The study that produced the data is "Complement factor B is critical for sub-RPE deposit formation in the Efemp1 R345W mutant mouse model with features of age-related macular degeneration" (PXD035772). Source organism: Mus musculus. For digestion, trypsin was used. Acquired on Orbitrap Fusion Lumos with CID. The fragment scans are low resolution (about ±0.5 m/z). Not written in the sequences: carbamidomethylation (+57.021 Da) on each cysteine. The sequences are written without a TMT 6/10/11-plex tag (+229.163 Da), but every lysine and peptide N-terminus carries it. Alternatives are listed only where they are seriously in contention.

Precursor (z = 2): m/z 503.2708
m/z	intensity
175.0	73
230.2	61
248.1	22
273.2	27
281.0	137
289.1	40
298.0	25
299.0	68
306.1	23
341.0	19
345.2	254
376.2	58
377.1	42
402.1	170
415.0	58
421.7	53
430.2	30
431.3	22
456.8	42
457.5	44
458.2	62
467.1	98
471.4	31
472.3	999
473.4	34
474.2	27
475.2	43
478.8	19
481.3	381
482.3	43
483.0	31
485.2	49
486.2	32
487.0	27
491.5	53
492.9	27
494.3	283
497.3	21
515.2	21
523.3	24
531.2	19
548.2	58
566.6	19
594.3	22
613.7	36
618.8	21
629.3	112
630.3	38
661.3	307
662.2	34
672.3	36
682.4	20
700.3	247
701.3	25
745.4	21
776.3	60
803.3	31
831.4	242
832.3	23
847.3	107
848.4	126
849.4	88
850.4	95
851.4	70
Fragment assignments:
m/z 175.0: y1
m/z 306.1: y2
m/z 377.1: y3
m/z 548.2: y5
m/z 661.3: y6
m/z 345.2: b1
m/z 458.2: b2
m/z 515.2: b3
m/z 629.3: b4
m/z 700.3: b5
m/z 831.4: b6
m/z 289.1: y2-NH3
m/z 682.4: b5-H2O
m/z 430.2: a2
m/z 672.3: a5
m/z 494.3: precursor-H2O++
m/z 630.3: b4 isotope
m/z 662.2: y6 isotope
m/z 701.3: b5 isotope
m/z 832.3: b6 isotope
Sequences that fit:
#1 DIGNAMR	confident
Modified residues: only the fixed ones | Error: -0.6 ppm | Explained intensity: 36%